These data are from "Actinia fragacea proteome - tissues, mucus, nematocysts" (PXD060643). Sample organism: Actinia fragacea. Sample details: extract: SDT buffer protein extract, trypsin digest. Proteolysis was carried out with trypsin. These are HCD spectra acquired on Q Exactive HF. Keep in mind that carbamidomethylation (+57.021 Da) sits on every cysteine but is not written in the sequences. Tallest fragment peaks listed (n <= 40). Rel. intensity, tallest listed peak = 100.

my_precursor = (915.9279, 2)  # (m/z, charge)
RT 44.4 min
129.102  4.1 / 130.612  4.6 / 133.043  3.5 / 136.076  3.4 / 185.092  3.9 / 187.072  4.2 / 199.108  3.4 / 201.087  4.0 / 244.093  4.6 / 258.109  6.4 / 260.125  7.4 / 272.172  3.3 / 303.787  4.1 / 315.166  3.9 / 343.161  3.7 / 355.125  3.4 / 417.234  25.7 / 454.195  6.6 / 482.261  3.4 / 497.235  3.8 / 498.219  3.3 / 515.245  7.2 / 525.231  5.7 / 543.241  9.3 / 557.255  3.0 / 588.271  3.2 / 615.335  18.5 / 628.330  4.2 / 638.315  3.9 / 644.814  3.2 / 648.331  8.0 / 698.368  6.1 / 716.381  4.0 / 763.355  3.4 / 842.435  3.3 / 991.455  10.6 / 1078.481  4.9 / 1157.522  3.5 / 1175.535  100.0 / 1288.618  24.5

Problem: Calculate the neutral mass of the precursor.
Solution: Evaluating 2 × (m/z − 1.00728) gives 1829.841 Da.

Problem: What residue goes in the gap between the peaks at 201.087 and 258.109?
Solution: The peaks are 57.022 apart, matching glycine (G) with residue mass 57.021.

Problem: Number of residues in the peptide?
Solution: Length: 18 residues.

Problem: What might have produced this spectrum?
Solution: AEGEGVLPSPMDTSSTPR [90%]

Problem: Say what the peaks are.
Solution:
ion	m/z
y2	272.172
y6	648.331
y7	763.355
y9	991.455
y10	1078.481
y11	1175.535
y11^2	588.271
y12	1288.618
y12^2	644.814
b2	201.087
b3	258.109
b6	543.241
y11-H2O	1157.522
b6-H2O	525.231
b7-H2O	638.315
a6	515.245
int PS	185.092
int EG	187.072
int TP	199.108
int GEG	244.093
int GEGV	343.161

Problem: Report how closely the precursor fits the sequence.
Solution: The calculated m/z is 915.9305, so the error is -2.9 ppm.